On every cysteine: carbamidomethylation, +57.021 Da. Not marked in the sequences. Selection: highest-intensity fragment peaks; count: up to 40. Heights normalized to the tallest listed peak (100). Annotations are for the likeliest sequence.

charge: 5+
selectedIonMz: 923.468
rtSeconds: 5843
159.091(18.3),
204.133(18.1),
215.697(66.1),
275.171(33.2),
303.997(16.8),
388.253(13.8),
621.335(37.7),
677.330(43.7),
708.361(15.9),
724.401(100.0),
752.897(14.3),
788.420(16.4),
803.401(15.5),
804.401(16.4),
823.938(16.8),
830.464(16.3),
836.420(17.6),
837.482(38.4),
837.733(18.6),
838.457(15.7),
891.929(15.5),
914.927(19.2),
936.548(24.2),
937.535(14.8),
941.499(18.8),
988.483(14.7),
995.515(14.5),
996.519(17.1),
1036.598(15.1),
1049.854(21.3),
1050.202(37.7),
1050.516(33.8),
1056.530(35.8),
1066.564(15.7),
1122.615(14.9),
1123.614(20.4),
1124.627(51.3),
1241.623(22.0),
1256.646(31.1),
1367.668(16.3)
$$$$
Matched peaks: 677.330 (b11++), 621.335 (b5), 1241.623 (y10), 1049.854 (y28+++), 836.420 (b7), 1367.668 (y24++), 708.361 (b6), 988.483 (y26+++)
Likeliest peptide: HQELLSQQQNFILATQSAQAFLDQHGHSLTPEEQQLLQEK
Estimated probability: 60%
Measured neutral mass: 4612.304 Da

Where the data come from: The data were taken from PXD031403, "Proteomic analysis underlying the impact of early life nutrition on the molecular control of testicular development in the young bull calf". Organism: Bos taurus. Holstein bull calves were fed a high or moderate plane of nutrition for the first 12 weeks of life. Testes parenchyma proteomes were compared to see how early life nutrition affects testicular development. Experimental condition: material: testes parenchyma. Peptides were produced with trypsin as the protease. Fragmentation by HCD; spectra measured on Q Exactive.